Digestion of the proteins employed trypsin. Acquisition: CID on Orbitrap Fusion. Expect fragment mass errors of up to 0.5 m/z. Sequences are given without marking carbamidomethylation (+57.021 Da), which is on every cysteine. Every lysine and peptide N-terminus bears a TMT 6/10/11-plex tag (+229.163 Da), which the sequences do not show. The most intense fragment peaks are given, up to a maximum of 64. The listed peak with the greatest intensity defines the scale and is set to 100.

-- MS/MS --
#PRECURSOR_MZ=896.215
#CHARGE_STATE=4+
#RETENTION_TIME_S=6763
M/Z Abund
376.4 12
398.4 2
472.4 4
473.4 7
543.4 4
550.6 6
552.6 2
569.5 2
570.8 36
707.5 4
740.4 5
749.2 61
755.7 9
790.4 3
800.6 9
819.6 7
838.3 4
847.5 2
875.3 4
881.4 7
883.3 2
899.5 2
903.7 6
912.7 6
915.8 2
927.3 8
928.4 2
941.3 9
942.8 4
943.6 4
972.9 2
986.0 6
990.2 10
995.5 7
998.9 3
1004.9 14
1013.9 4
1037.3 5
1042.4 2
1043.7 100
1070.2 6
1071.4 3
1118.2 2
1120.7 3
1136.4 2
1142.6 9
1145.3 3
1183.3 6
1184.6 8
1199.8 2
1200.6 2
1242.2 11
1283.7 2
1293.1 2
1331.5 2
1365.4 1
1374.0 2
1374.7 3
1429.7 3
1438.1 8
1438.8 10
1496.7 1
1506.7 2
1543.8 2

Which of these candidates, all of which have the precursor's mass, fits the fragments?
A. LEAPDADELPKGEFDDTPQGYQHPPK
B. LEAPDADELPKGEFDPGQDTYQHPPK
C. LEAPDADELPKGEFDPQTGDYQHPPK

LEAPDADELPKGEFDPGQDTYQHPPK, listed as B.

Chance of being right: 0.99
Explained peaks:
- b15^2, 1043.7
- y11^2, 749.2
- y3, 570.8
- b23^3, 1004.9
- y1, 376.4
- b19^2, 1242.2
- y16-H2O^2, 1142.6
- b7, 941.3
- y17^3, 800.6
- b5, 755.7
- y2, 473.4
- y19^3, 881.4
- b11^2, 819.6
- y7^2, 550.6
- b14^2, 986.0
- b13^2, 912.7
- b13-H2O^2, 903.7
- b3, 543.4
- y4, 707.5
- b2, 472.4
- b17^2, 1120.7